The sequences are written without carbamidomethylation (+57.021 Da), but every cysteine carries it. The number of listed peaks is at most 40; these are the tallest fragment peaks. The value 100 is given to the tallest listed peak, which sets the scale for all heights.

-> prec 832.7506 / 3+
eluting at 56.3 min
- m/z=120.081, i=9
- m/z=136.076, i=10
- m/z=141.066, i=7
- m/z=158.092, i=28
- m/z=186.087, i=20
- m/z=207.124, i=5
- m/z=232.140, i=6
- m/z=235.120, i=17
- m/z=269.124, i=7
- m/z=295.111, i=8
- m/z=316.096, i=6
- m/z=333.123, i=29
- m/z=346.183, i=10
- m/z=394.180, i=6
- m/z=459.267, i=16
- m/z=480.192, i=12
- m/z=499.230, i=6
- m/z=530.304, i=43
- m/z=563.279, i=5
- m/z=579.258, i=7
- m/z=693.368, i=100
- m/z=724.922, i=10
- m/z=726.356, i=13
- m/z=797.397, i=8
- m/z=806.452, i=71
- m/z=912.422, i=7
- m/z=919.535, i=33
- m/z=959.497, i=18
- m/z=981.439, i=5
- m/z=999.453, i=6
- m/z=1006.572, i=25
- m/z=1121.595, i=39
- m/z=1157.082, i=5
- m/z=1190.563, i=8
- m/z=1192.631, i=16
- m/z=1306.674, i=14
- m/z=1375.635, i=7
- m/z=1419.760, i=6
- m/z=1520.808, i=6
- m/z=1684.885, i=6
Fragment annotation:
232.140: y2+ +GR
346.183: y3+ +N
459.267: y4+ +L
530.304: y5+ +A
693.368: y6+ +Y
806.452: y7+ +I
919.535: y8+ +I
1006.572: y9+ +S
1121.595: y10+ +N[Deamidated]
1192.631: y11+ +A
1306.674: y12+ +N
1419.760: y13+ +L
1520.808: y14+ +T
959.497: y17++ +PHY
186.087: b2+ +NA
333.123: b3+ +M[Oxidation]
480.192: b4+ +F
579.258: b5+ +V
1190.563: b10+
1375.635: b12+ +NA
269.124: b3-CH4SO+
316.096: b3-NH3+
158.092: a2+
207.124: int. PH-CO
235.120: int. PH
295.111: int. M[Oxidation]F
394.180: int. M[Oxidation]FV
499.230: int. PHYT
726.356: int. PHYTLN
120.081: F immonium
136.076: Y immonium
Assignment: NAM[Oxidation]FVPHYTLNAN[Deamidated]SIIYALNGR
Estimated confidence: 99%
Chemical formula: C112H170N30O33S
Calculated monoisotopic mass: 2495.2267 Da
Matched intensity: 91%
Bond coverage: 17 of 21
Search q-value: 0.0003
Source protein: Glycinin G2 (GY2, P04405)
Taxon: Glycine max
Neutral mass: 2495.230 Da

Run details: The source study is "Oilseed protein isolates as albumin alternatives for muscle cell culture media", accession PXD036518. Protein cleavage by trypsin. Acquisition: HCD on Orbitrap Exploris 480.